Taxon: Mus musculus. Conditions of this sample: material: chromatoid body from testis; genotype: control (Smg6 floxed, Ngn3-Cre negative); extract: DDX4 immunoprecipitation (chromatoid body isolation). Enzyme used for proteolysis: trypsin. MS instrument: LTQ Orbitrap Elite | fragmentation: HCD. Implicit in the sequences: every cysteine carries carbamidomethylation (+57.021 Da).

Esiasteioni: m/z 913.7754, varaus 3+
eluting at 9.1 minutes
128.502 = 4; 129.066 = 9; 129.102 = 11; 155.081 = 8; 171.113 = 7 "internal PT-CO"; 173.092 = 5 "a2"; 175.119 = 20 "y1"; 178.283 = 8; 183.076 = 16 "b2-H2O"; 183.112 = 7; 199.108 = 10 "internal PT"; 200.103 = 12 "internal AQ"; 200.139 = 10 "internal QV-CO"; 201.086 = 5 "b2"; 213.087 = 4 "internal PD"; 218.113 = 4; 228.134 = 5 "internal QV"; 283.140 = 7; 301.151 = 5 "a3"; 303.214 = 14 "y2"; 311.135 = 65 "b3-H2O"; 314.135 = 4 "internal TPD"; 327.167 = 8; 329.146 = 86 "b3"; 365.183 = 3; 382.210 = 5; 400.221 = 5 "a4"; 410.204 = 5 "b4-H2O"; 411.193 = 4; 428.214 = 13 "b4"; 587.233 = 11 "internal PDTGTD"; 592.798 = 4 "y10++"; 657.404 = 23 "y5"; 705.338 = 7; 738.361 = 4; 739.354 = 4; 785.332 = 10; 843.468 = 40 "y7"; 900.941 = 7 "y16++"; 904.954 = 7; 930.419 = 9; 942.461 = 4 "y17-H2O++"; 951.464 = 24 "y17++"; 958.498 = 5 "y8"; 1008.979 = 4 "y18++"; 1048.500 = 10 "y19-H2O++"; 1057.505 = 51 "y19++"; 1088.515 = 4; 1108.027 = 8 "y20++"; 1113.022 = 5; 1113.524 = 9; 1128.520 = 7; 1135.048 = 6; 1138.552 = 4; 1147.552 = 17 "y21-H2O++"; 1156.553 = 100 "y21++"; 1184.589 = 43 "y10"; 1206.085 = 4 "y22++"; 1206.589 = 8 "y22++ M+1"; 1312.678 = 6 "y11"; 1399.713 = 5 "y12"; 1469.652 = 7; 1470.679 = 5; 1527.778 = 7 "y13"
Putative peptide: EAQVPTPDTGTDQSKPEN(+0.98)GEPKEKR
How sure: near certain
Other possibilities: none found
Modifications: deamidation on N18
Monoisotopic mass: 2738.2995 Da
Error: +1.8 ppm
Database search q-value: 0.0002
Source protein: Scm polycomb group protein like 2 (Scml2, B1AVB3)
Protein's organism: Mus musculus
Neutral mass: 2738.304 Da
Order taken from the database: E1-A2, G10-D12, P16-E17, G19-E20, P21-E23